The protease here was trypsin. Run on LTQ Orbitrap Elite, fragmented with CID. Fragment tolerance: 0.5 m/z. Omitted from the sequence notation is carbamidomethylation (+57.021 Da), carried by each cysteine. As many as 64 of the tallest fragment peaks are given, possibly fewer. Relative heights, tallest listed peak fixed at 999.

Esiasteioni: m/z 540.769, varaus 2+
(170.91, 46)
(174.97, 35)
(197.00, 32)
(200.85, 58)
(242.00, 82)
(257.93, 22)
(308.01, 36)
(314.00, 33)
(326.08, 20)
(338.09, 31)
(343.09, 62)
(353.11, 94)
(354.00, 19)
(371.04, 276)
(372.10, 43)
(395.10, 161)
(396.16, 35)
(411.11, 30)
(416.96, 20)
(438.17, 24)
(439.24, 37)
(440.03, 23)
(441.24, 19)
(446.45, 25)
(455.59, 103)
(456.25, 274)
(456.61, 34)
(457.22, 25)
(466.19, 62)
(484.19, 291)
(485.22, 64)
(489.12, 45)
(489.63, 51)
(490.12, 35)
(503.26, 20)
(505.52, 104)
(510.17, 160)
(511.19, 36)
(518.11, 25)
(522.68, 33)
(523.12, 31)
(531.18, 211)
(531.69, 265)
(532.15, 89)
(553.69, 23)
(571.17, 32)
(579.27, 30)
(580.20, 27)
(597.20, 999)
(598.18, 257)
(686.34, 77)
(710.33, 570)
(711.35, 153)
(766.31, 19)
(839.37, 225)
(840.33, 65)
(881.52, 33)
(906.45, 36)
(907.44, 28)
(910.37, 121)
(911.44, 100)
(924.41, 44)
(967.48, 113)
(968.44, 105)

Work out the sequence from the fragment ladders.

Neutral mass 1079.523 Da (precursor m/z 540.769, 2+).

y-ion ladder, read starting at the C-terminus, from H2O plus a proton (19.018):
y1 174.97: +155.95 = R
y2 338.09: +163.12 = Y
y3 395.10: +57.01 = G
y4 510.17: +115.07 = D
y5 597.20: +87.03 = S
y6 710.33: +113.13 = L/I
y7 839.37: +129.04 = E
y8 910.37: +71.00 = A
y9 967.48: +57.11 = G
Difference between MH+ and the last y ion: 113.05 = L/I

In the b series, reading runs from the N-terminus and begins at a proton (1.007):
b? 242.00: +240.99 = perhaps K/Q + L/I (order unknown)
b? 371.04: +129.04 = E
b? 484.19: +113.15 = L/I
b? 571.17: +86.98 = S
b? 686.34: +115.17 = D
b? 906.45: +220.11 = perhaps G + Y (order unknown)
Gap from the last b ion to MH+ - H2O: 156.07 = R

So the match is LGAEISDGYR, and its mass works out to 1079.525 Da. Caveat: nothing in these steps tells L from I.

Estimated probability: 99%
Ion assignments:
mz,ion
174.97,y1
338.09,y2
395.10,y3
510.17,y4
597.20,y5
710.33,y6
839.37,y7
910.37,y8
455.59,y8(2+)
967.48,y9
242.00,b3
371.04,b4
484.19,b5
571.17,b6
686.34,b7
906.45,b9
579.27,y5-H2O
353.11,b4-H2O
466.19,b5-H2O
343.09,a4
531.69,precursor-H2O(2+)
354.00,b4-H2O 13C
372.10,b4 13C
396.16,y3 13C
485.22,b5 13C
511.19,y4 13C
598.18,y5 13C
711.35,y6 13C
840.33,y7 13C